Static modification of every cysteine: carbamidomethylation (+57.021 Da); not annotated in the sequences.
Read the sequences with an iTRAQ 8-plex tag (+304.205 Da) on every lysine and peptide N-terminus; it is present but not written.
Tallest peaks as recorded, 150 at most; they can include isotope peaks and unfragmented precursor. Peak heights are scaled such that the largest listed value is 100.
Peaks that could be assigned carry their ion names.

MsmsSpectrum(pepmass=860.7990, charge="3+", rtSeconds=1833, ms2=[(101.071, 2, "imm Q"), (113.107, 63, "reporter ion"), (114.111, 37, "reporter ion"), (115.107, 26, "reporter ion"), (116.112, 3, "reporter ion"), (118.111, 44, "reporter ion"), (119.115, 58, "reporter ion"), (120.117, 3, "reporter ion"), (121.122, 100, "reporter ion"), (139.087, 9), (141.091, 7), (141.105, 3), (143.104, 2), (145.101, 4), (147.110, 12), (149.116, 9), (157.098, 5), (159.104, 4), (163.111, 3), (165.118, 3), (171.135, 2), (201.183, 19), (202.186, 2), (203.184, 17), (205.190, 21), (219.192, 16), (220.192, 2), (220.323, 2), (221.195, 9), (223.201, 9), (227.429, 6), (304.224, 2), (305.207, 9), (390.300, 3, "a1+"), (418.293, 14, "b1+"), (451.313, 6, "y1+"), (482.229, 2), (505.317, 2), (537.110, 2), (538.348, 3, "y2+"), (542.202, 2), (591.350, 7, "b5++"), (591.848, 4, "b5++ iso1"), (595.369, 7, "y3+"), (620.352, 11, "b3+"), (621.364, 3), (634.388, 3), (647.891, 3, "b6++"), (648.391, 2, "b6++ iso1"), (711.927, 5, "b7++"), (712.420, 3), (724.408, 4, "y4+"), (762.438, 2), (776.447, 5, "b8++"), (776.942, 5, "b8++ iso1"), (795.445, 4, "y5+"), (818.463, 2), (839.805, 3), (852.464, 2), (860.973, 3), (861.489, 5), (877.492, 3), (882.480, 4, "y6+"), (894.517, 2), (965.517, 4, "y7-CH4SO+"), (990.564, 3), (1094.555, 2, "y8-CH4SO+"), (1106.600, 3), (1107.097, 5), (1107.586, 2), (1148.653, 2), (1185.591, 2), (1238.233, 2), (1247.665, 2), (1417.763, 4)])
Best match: ISDKELQEM(+15.99)SAEGSK
Estimated probability: 99%
Molecular formula: C88[13C]21H186N27[15N]3O38S; Theoretical neutral mass: 2579.3881 Da; Precursor mass error: -5.0 ppm; Matched intensity: 64%; Organism: Capra hircus; Observed mass: 2579.375 Da; Termini: one end was not made by the enzyme

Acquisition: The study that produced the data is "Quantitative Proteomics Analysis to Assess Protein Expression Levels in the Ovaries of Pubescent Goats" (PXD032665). The sample was prepared from Capra hircus. Sample conditions: strain: Anhui white goat; material: ovary; itraq mix: prepubertal and pubertal ovaries. Digest: trypsin. The spectra were recorded on Q Exactive HF.